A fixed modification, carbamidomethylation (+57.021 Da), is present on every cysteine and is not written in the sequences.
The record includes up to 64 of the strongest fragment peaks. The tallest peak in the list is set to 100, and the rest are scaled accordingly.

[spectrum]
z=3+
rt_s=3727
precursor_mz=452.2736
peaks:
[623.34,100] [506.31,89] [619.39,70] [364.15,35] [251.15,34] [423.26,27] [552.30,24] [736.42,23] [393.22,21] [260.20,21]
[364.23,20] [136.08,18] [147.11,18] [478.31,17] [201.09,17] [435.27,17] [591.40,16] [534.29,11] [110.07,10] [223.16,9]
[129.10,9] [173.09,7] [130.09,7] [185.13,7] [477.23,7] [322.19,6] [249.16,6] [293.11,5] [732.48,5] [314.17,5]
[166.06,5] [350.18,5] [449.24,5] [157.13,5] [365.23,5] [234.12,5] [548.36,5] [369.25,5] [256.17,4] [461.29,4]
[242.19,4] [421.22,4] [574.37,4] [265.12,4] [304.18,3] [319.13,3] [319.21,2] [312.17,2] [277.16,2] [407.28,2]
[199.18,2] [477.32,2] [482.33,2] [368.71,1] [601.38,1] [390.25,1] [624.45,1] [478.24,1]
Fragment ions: 623.34 is y5, 506.31 is b5, 619.39 is b6, 364.15 is int(AEY), 251.15 is b2, 423.26 is y3, 552.30 is y4, 736.42 is y6, 393.22 is int(HIAA), 260.20 is y2, 364.23 is b3, 136.08 is immonium Y, 147.11 is y1, 478.31 is a5, 201.09 is int(AE), 435.27 is b4, 591.40 is a6, 534.29 is y4-H2O, 110.07 is immonium H, 223.16 is a2, 129.10 is y1-H2O, 173.09 is int(AE-CO), 130.09 is y1-NH3, 185.13 is int(IA), 477.23 is int(IAEY), 322.19 is int(HIA), 293.11 is int(EY), 732.48 is b7, 314.17 is int(IAE), 157.13 is int(IA-CO), 369.25 is int(IAAL), 256.17 is int(IAA), 242.19 is y2-H2O, 265.12 is int(EY-CO), 312.17 is y5++, 407.28 is a4, 368.71 is y6++, 601.38 is b6-H2O
Putative peptide: IHIAALIAEYLK [confident]
Modifications: none
Chemical formula: C65H107N15O16
Share of listed intensity explained: 91%
Bond coverage: 10 of 11
Taxon: Homo sapiens
Measured neutral mass: 1353.799 Da

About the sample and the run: The sample was prepared from Homo sapiens. Note that fragmentation was by HCD.